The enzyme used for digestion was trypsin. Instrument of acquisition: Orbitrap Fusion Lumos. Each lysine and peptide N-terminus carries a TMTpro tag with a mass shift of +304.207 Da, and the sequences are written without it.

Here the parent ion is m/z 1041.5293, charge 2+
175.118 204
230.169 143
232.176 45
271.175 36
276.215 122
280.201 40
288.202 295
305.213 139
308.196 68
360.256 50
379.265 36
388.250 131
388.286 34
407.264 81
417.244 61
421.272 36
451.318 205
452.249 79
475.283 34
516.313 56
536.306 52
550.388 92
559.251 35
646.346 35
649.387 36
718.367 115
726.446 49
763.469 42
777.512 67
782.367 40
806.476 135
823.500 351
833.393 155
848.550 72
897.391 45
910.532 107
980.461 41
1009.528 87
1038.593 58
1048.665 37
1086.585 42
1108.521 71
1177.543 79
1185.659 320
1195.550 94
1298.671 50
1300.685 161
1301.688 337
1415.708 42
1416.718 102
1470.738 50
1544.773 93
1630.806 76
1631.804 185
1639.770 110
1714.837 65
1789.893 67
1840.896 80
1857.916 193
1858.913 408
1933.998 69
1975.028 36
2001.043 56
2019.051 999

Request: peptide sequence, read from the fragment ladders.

Converting the precursor at m/z 1041.5293 (2+) to neutral mass gives 2081.044 Da.

Here is the y series, read from the C-terminus and starting from water plus a proton (19.018):
y1 175.118: +156.100 = R
y2 288.202: +113.084 = L/I
y3 417.244: +129.042 = E
y4 516.313: +99.069 = V
y6 726.446: +210.133 = a gap that may be L/I + P (this step gives no order)
y7 823.500: +97.054 = P
y8 910.532: +87.032 = S
y9 1038.593: +128.061 = Q
y10 1185.659: +147.066 = F
y11 1300.685: +115.026 = D
y12 1415.708: +115.023 = D
y14 1630.806: +215.098 = a gap that may be N + T, or Q + S (this step gives no order)
From the last y ion to the whole peptide (MH+): 451.25 = M(+15.99) with the terminal +304.21

b ions in order from the N-terminus, measured from a proton (1.007):
b1 452.249: +451.242 = M(+15.99) with the terminal +304.21
b(n) 782.367: +330.118 = an unassigned stretch
b(n) 897.391: +115.024 = D

The steps fix M[Oxidation]{215.098}DDFQSP{210.133}VELR, where a mass stands for residues that they leave open. Each L may be isoleucine.

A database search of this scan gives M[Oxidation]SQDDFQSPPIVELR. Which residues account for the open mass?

215.098: SQ, 215.091 by calculation
210.133: PI, 210.137 by calculation
Its calculated mass is 2081.042 Da, and the precursor gives 2081.044.

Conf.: confident, 99%
Ions assigned:
y1 175.118
y2-NH3 271.175
y2 288.202
cleaved tag 305.213
PPI internal 308.196
PPIV internal 407.264
y3 417.244
b1 452.249
b2-CH4SO 475.283
y4 516.313
PPIVE internal 536.306
PPIVEL internal 649.387
b4-CH4SO 718.367
y6 726.446
b4 782.367
y7-NH3 806.476
y7 823.500
b5-CH4SO 833.393
b5 897.391
y8 910.532
b6-CH4SO 980.461
precursor-CH4SO++ 1009.528
y9 1038.593
b7-CH4SO 1108.521
y10 1185.659
b8-CH4SO 1195.550
y11 1300.685
y12 1415.708
y14 1630.806